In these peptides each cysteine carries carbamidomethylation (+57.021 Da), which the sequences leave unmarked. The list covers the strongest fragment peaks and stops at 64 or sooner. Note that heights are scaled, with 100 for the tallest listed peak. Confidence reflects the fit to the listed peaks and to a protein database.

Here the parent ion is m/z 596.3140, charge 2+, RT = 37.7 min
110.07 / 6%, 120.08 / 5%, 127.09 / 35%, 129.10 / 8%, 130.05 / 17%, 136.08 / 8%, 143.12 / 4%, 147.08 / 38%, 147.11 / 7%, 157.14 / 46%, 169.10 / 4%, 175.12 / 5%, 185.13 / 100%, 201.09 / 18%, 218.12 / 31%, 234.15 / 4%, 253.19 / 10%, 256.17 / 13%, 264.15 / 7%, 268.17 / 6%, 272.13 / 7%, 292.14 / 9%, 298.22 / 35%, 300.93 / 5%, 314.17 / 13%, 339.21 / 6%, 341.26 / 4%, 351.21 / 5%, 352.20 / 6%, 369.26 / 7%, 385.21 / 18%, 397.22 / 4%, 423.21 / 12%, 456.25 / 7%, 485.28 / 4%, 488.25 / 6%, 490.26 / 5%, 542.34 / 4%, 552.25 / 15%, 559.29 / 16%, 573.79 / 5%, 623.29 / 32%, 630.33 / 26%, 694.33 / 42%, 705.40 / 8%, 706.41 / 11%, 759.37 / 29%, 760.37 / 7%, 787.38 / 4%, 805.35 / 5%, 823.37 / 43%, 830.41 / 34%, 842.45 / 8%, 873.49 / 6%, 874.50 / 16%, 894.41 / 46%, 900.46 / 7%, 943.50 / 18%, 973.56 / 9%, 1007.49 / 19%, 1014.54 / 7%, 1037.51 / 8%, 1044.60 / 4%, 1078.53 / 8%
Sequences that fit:
  IALAEAAETM[+15.9949]R | 99%
Elemental formula: C49H86N14O18S
Matched intensity: 65%
Backbone bonds with an ion: 9 of 10
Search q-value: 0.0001
Protein: Bifunctional protein GlmU (glmU, A0AAW9JRB1)
Protein positions: 231-241
Protein's organism: Carnobacterium maltaromaticum
Residues whose order the peaks leave open: T9-M10
What each peak is:
mz,ion
157.14,a2
175.12,y1
185.13,b2
201.09,int AE
256.17,int ALA
272.13,int AEA
298.22,b3
314.17,int LAE
341.26,a4
369.26,b4
385.21,int ALAE
423.21,y3
488.25,y4-CH4SO
552.25,y4
559.29,y5-CH4SO
623.29,y5
630.33,y6-CH4SO
694.33,y6
759.37,y7-CH4SO
805.35,y7-H2O
823.37,y7
830.41,y8-CH4SO
894.41,y8
943.50,y9-CH4SO
1007.49,y9
1014.54,y10-CH4SO
1078.53,y10
Another precursor seems to contribute: KQVSVYPAVAQ/2 at m/z 595.34, with y1 147.08, y2 218.12, y5 485.28, b5 542.34, b6 705.40, b8 873.49

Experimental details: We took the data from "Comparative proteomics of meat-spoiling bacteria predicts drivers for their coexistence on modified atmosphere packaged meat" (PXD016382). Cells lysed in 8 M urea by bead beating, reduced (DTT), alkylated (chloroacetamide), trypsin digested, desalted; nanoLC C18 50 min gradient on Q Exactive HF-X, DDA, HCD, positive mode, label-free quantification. The sample: material: bacterial cells; medium: meat simulation medium; time: exponential growth phase. Proteolysis was carried out with trypsin. The spectra come from Q Exactive HF-X, and fragmentation was by HCD.